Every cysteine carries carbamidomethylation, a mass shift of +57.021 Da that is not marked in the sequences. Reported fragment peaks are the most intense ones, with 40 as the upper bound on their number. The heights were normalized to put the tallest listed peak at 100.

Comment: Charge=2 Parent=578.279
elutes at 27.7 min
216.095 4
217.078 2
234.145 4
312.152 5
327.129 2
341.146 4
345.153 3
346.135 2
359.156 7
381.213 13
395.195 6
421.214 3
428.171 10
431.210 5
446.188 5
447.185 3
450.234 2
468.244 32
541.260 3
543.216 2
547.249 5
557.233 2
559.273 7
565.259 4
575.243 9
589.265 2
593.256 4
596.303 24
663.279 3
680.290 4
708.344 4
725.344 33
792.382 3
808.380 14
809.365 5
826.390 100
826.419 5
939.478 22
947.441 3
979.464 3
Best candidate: DTITEQSFSK, 99%
PTMs: none
Molecular formula: C49H78N12O20
Intensity explained: 75%
Bonds covered: 7 of 9
Protein match: Sex hormone-binding globulin (shbg, A0A674EE94)
Protein positions: 296-305
Precursor neutral mass: 1154.543 Da
Order not fixed by the main ion series: D1-T2, S9-K10
Identified fragments:
y7 826.39
y6 725.34
y4 468.24
y5 596.30
y8 939.48
y7-H2O 808.38
y3 381.21
TEQ internal 359.16
TEQS internal 446.19
b3-H2O 312.15
b4 431.21
y7-NH3 809.37
TEQ-H2O internal 341.15
QS internal 216.10
y2 234.15
b2 217.08
y4-H2O 450.23

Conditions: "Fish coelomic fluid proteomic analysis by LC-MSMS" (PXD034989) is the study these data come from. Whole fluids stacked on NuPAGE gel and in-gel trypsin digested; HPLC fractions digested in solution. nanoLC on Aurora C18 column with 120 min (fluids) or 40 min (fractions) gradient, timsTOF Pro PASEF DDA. enzyme=trypsin. Mass spectrometer: timsTOF Pro.